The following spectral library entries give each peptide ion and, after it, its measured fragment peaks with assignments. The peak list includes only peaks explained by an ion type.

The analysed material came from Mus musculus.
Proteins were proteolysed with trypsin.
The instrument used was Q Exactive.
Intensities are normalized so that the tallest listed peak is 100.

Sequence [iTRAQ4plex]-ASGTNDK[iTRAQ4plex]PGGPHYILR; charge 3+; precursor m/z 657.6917
- Peak: 1009.558, Intensity: 100.0 "y9"
- Peak: 175.119, Intensity: 49.2 "y1"
- Peak: 690.314, Intensity: 43.0 "b6"
- Peak: 145.108, Intensity: 38.6 "intact tag"
- Peak: 641.381, Intensity: 37.5 "y10++"
- Peak: 481.761, Intensity: 23.1 "b7++"
- Peak: 912.505, Intensity: 22.6 "y8"
- Peak: 110.071, Intensity: 21.9 "imm. H"
- Peak: 587.307, Intensity: 19.3 "b10++"
- Peak: 216.146, Intensity: 18.5 "b1"
- Peak: 188.151, Intensity: 16.2 "a1"
- Peak: 609.276, Intensity: 13.7 "int PGGPHY"
- Peak: 798.462, Intensity: 12.8 "y6"
- Peak: 704.365, Intensity: 12.2 "b12++"
- Peak: 564.350, Intensity: 12.1 "y4"
- Peak: 575.290, Intensity: 11.8 "b5"
- Peak: 855.485, Intensity: 10.2 "y7"
- Peak: 136.076, Intensity: 9.6 "imm. Y"
- Peak: 288.203, Intensity: 8.8 "y2"
- Peak: 235.119, Intensity: 8.6 "int PH"
- Peak: 446.214, Intensity: 8.5 "int PGGPH"
- Peak: 992.532, Intensity: 7.9 "y9-NH3"
- Peak: 878.467, Intensity: 7.8 "y15++"
- Peak: 401.288, Intensity: 7.7 "y3"
- Peak: 443.237, Intensity: 7.2 "b4-H2O"
- Peak: 360.199, Intensity: 6.9 "b3"
- Peak: 303.178, Intensity: 6.1 "b2"
- Peak: 271.176, Intensity: 5.8 "y2-NH3"
- Peak: 505.282, Intensity: 5.0 "y9++"
- Peak: 651.689, Intensity: 4.8 "p-H2O+++"
- Peak: 701.408, Intensity: 4.6 "y5"
- Peak: 158.092, Intensity: 4.5 "y1-NH3"
- Peak: 370.257, Intensity: 4.4 "int K[iTRAQ4plex]P"
- Peak: 962.512, Intensity: 4.3 "b7"
- Peak: 207.124, Intensity: 4.2 "int PH-CO"
- Peak: 635.836, Intensity: 4.1 "b11++"
- Peak: 558.799, Intensity: 4.0 "b9++"
Match confidence: confident, 99%